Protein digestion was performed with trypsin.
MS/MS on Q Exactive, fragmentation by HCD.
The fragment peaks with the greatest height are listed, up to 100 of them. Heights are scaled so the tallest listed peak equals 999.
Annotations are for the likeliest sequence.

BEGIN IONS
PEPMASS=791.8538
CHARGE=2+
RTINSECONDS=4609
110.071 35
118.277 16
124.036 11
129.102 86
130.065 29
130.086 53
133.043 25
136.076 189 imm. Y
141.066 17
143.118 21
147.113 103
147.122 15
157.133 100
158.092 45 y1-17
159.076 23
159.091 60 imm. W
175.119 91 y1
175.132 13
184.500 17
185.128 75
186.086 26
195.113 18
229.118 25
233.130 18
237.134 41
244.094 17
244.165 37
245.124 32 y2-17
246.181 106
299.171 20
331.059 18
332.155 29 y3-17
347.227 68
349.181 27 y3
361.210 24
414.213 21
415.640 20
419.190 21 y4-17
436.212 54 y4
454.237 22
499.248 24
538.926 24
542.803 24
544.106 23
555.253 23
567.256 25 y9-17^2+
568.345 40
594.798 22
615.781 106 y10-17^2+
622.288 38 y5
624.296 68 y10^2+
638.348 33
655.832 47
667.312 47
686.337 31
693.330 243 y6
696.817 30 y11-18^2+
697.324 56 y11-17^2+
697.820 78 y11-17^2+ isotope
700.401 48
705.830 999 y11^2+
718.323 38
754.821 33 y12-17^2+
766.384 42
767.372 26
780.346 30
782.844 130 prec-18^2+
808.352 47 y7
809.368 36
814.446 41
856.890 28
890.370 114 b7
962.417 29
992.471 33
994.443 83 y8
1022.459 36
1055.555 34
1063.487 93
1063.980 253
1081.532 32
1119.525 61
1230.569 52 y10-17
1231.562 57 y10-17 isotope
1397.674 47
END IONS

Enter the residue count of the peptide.
Residue count: 13.

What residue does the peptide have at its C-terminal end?
Arginine, written R.

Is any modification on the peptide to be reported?
No, none.

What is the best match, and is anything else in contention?
- GDYPRWDAWSSSR, probability 99%

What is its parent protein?
Beta-crystallin B3 (Crybb3, Q9JJU9), residues 84 to 96.

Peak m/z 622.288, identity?
Ion: y5. m/z: 622.288. Corresponds to the last 5 residues (WSSSR), charge 1+.